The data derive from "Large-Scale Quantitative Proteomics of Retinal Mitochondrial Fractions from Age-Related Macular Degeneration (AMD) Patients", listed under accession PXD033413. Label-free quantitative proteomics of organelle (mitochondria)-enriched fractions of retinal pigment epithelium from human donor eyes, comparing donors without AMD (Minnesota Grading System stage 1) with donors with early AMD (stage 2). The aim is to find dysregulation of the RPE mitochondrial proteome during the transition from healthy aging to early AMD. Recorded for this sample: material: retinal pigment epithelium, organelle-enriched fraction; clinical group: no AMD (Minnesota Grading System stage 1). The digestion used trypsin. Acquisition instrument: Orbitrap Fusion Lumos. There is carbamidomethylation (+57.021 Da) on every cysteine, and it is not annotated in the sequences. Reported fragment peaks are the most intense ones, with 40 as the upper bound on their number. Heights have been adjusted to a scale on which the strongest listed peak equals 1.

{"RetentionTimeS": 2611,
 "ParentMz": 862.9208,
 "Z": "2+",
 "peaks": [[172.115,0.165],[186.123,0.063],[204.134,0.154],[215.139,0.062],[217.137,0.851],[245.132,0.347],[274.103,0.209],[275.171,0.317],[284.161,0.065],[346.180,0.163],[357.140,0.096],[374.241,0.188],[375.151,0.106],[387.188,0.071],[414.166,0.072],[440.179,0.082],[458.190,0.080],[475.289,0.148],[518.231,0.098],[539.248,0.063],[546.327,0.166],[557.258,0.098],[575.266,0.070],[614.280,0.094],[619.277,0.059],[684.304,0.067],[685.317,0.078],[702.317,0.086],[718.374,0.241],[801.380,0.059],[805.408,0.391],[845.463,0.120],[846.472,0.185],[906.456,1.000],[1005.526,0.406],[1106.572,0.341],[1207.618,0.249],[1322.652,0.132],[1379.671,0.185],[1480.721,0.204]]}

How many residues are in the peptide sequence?
The peptide has 18 residues.

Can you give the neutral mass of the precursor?
1723.827 Da, where the mass equals 2 times (m/z − 1.00728).

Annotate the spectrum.
186.123 (y2-H2O); 204.134 (y2); 215.139 (internal-LT); 217.137 (a2); 245.132 (b2); 274.103 (internal-TGD); 275.171 (y3); 346.180 (b3); 374.241 (y4); 375.151 (internal-TGDT); 387.188 (internal-LTGD); 475.289 (y5); 518.231 (b5); 546.327 (y6); 619.277 (b6); 702.317 (b7-H2O); 718.374 (y8); 801.380 (b8-H2O); 805.408 (y9); 906.456 (y10); 1005.526 (y11); 1106.572 (y12); 1207.618 (y13); 1322.652 (y14); 1379.671 (y15); 1480.721 (y16)

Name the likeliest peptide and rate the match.
MLTGDTTVTSGDATVAGK
ID confidence: 0.99
Other candidates: n/a

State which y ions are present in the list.
y2, y3, y4, y5, y6, y8, y9, y10, y11, y12, y13, y14, y15 and y16.